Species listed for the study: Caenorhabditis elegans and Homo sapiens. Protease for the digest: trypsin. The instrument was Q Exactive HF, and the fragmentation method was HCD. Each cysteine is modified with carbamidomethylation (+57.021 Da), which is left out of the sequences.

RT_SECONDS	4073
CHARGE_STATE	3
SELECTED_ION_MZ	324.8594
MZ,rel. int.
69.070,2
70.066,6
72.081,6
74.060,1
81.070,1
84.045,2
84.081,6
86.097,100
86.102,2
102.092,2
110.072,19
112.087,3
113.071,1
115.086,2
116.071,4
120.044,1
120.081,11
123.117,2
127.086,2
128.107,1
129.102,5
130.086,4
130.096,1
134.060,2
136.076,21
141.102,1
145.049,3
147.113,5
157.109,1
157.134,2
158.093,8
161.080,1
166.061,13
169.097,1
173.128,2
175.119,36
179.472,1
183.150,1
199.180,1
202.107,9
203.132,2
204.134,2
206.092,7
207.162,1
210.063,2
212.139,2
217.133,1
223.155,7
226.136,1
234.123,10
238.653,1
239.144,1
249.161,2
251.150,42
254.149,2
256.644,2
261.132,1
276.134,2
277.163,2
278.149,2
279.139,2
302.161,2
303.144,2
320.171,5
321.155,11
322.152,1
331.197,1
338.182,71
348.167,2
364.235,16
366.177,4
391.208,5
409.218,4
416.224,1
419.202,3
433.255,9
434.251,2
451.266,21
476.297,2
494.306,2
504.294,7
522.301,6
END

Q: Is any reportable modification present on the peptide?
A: No reportable modification.

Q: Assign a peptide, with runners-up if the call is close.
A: IHLSALYR
How sure: almost certain

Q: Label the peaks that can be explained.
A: L/I immonium 86.097, H immonium 110.072, R-NH3 immonium 112.087, Y immonium 136.076, y(1)-H2O 157.109, y(1)-NH3 158.093, y(2)-NH3++ 161.080, y(1) 175.119, b(4)-H2O++ 217.133, a(2) 223.155, b(4)++ 226.136, b(2) 251.150, y(2)-H2O 320.171, y(2)-NH3 321.155, y(2) 338.182, b(3) 364.235, HLSA internal 409.218, b(4)-H2O 433.255, b(4) 451.266, a(5) 494.306, b(5)-H2O 504.294, b(5) 522.301

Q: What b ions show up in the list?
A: b2, b3, b4 and b5.